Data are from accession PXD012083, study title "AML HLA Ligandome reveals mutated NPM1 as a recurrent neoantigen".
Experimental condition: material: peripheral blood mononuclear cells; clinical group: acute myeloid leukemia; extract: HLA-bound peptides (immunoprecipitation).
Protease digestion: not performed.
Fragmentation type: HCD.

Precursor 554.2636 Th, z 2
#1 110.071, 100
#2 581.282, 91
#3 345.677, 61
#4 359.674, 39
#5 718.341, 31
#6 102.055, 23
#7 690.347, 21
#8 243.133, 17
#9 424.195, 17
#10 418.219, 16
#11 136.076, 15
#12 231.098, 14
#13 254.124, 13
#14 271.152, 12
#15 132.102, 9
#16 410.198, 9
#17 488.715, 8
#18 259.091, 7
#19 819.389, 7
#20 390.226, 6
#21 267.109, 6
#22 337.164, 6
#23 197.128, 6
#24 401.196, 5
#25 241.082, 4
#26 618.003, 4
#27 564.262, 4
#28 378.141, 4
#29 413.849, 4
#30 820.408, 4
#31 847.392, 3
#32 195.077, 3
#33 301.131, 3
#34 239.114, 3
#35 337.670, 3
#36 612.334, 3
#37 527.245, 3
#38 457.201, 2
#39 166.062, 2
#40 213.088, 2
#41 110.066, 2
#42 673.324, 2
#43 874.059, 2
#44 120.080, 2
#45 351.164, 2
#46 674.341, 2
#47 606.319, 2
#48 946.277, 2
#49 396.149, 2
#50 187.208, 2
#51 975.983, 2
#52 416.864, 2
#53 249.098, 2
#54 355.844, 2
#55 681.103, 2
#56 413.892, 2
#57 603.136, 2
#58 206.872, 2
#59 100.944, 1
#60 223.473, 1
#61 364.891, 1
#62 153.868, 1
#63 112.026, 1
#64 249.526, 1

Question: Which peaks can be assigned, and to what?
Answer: H immonium (110.071), b4 (581.282), b5(2+) (359.674), b5 (718.341), E immonium (102.055), a5 (690.347), y2-H2O (243.133), b6(2+) (424.195), b3 (418.219), Y immonium (136.076), int EE-CO (231.098), b2-NH3 (254.124), b2 (271.152), y1 (132.102), b7(2+) (488.715), int EE (259.091), a3 (390.226), int HE (267.109), b3-NH3 (401.196), int EE-H2O (241.082), b4-NH3 (564.262), int HEE-H2O (378.141), int YH (301.131), int HE-CO (239.114), y4 (527.245), F immonium (120.080), b5-NH3(2+) (351.164), int HEE (396.149), int HE-H2O (249.098)

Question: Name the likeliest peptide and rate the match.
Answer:
* NRFYHEEL (99%)

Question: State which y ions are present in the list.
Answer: y1 and y4.